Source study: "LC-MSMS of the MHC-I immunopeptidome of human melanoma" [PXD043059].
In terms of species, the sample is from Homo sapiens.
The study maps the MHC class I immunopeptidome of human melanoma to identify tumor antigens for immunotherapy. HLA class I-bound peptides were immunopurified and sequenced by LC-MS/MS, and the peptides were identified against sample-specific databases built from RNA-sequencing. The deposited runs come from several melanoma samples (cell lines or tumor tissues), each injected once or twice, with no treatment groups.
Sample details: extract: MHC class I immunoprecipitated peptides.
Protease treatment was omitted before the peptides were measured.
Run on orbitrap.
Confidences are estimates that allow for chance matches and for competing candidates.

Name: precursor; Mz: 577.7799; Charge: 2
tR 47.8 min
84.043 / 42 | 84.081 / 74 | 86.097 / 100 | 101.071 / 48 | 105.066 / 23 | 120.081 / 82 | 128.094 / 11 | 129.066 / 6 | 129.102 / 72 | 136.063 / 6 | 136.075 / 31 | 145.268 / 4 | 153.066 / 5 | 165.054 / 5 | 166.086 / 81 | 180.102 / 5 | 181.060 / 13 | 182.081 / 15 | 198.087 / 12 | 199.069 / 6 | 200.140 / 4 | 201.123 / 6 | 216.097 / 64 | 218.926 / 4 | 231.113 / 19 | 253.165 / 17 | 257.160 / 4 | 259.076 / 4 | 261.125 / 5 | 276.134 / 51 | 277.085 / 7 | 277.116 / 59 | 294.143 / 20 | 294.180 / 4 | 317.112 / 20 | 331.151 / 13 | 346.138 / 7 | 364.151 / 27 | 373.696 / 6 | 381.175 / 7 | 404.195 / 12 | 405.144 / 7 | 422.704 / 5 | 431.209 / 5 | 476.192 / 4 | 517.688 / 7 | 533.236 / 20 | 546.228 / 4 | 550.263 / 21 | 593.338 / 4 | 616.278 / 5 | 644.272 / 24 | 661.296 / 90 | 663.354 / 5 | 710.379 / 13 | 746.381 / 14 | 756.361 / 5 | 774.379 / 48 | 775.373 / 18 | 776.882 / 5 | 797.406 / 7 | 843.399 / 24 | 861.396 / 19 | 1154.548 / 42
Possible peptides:
#1 KQM[Oxidation]EQISQF (high, 99%)
PTMs: oxidation on M3
Formula: C49H79N13O17S
Calculated mass: 1153.5438 Da
Precursor mass error: +1.3 ppm
Explained intensity: 72%
Observed mass: 1153.545 Da
Residues whose order the peaks leave open: K1-Q2
Annotation: 84.043 (imm. E-H2O) | 84.081 (imm. K-NH3) | 86.097 (imm. L/I) | 101.071 (imm. Q) | 120.081 (imm. F) | 166.086 (y1) | 198.087 (SQ-H2O internal) | 201.123 (IS internal) | 216.097 (SQ internal) | 257.160 (b2) | 259.076 (M[Oxidation]E-H2O internal) | 276.134 (y2-H2O) | 277.085 (M[Oxidation]E internal) | 277.116 (y2-NH3) | 294.143 (y2) | 331.151 (b5(2+)) | 364.151 (y3-NH3) | 381.175 (y3) | 404.195 (b3) | 405.144 (QM[Oxidation]E internal) | 431.209 (b7(2+)) | 533.236 (b4) | 644.272 (b5-NH3) | 661.296 (b5) | 710.379 (b6-CH4SO) | 746.381 (a6) | 756.361 (b6-H2O) | 774.379 (b6) | 843.399 (b7-H2O) | 1154.548 (prec)